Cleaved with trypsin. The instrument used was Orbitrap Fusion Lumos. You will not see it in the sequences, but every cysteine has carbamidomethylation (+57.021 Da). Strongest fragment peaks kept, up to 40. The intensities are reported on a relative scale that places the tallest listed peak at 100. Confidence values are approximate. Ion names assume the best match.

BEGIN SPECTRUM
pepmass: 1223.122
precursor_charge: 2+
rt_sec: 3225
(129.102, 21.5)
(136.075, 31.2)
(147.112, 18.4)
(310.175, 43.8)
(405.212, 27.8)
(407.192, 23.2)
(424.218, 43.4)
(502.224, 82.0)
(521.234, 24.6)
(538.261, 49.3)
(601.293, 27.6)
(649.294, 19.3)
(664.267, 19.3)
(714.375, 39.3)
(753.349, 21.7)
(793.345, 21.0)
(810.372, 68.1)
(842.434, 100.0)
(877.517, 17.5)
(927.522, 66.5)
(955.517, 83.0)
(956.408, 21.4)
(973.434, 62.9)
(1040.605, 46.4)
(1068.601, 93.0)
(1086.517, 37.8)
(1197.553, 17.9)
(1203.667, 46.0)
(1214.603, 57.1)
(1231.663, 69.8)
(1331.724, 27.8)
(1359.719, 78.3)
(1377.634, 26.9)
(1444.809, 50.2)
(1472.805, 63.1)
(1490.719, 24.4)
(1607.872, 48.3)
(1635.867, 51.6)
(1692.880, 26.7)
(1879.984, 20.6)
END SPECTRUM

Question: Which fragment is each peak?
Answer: 147.112 -> y1+, 310.175 -> y2+, 424.218 -> y3+, 538.261 -> y4+, 753.349 -> y6+, 810.372 -> y7+, 973.434 -> y8+, 1086.517 -> y9+, 1377.634 -> y11+, 1490.719 -> y12+, 502.224 -> b4+, 601.293 -> b5+, 714.375 -> b6+, 842.434 -> b7+, 955.517 -> b8+, 1068.601 -> b9+, 1231.663 -> b10+, 1359.719 -> b11+, 1472.805 -> b12+, 1635.867 -> b13+, 1692.880 -> b14+, 129.102 -> y1-H2O+, 407.192 -> y3-NH3+, 521.234 -> y4-NH3+, 649.294 -> y5-NH3+, 793.345 -> y7-NH3+, 956.408 -> y8-NH3+, 1197.553 -> y10-NH3+, 927.522 -> a8+, 1040.605 -> a9+, 1203.667 -> a10+, 1331.724 -> a11+, 1444.809 -> a12+, 1607.872 -> a13+, 405.212 -> LYQ internal, 136.075 -> Imm-Y

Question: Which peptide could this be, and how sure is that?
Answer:
* TREDVLQILYQLYGSQNNYK (secure)

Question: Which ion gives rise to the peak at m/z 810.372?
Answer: For m/z 810.372, the assignment is y7+: the last 7 residues (GSQNNYK), charge 1+.